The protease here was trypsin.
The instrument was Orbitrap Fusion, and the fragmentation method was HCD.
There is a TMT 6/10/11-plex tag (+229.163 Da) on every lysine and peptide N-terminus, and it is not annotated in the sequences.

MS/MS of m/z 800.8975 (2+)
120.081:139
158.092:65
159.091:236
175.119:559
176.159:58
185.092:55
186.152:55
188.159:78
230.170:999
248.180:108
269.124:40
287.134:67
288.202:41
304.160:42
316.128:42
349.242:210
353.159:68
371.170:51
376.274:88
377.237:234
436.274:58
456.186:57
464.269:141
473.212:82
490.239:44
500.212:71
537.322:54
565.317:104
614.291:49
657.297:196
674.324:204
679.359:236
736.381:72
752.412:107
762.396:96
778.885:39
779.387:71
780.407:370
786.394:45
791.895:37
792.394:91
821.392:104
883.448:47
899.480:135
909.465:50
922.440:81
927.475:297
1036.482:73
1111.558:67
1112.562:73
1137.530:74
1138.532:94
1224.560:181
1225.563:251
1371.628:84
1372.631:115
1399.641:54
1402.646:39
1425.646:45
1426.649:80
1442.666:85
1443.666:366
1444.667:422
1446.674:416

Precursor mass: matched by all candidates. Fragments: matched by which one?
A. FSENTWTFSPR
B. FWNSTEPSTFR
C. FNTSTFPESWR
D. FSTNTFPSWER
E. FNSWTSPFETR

Candidate D, FSTNTFPSWER. Looking at matched b and y ions, we get 6 for A, 4 for B, 9 for C, 16 for D and 3 for E.

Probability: 0.99
Peak identities: 120.081: imm. F, 158.092: y1-NH3, 159.091: imm. W, 175.119: y1, 185.092: internal PS, 230.170: intact tag, 287.134: y2-NH3, 304.160: y2, 316.128: internal WE, 349.242: a1, 353.159: internal PSW-H2O, 371.170: internal PSW, 377.237: b1, 436.274: a2, 464.269: b2, 473.212: y3-NH3, 490.239: y3, 500.212: internal PSWE, 537.322: a3, 565.317: b3, 657.297: y5-NH3, 674.324: y5, 679.359: b4, 752.412: a5, 762.396: b5-H2O, 780.407: b5, 791.895: prec-H2O 2+, 792.394: prec-NH3 2+, 821.392: y6, 899.480: a6, 909.465: b6-H2O, 922.440: y7, 927.475: b6, 1036.482: y8, 1111.558: b8, 1112.562: b8 isotope, 1137.530: y9, 1138.532: y9 isotope, 1224.560: y10, 1225.563: y10 isotope